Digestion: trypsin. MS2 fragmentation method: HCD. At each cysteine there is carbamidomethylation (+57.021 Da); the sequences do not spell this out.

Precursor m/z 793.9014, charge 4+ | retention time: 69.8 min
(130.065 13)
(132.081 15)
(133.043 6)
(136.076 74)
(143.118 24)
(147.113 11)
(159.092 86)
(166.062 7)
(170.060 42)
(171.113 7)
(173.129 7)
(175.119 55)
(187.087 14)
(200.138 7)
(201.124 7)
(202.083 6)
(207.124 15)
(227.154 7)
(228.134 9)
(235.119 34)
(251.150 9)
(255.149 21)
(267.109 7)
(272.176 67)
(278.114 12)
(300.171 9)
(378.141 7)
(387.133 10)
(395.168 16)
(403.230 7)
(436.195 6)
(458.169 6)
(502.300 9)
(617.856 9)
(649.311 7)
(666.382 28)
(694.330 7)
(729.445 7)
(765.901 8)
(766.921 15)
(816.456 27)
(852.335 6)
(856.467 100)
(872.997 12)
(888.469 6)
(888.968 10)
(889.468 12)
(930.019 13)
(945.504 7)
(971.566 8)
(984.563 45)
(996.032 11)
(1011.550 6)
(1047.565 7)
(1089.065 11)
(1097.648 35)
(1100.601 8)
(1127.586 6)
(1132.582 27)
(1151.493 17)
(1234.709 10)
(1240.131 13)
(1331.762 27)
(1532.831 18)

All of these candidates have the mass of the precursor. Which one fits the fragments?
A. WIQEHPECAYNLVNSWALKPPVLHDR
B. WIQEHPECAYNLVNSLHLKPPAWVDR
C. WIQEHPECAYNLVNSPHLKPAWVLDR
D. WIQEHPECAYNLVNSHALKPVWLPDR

C fits best. Totals of matched b and y ions: 13 for A, 13 for B, 20 for C and 13 for D.

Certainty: very high, 99%
Peak labels:
133.043	imm(C(cam))
136.076	imm(Y)
159.092	imm(W)
175.119	y1
200.138	NL-CO internal
202.083	NS internal
207.124	HP-CO internal
228.134	NL internal
235.119	HP internal
251.150	HL internal
267.109	EH internal
272.176	a2
278.114	YN internal
300.171	b2
387.133	PEC internal
395.168	QEH internal
403.230	y3
436.195	NSPH internal
458.169	PECA internal
502.300	y4
617.856	y10^2
666.382	y11^2
694.330	b5
766.921	y13^2
816.456	y14^2
856.467	y7
872.997	y15^2
930.019	y16^2
984.563	y8
1011.550	y17^2
1097.648	y9
1151.493	b9
1234.709	y10
1240.131	y21^2
1331.762	y11
1532.831	y13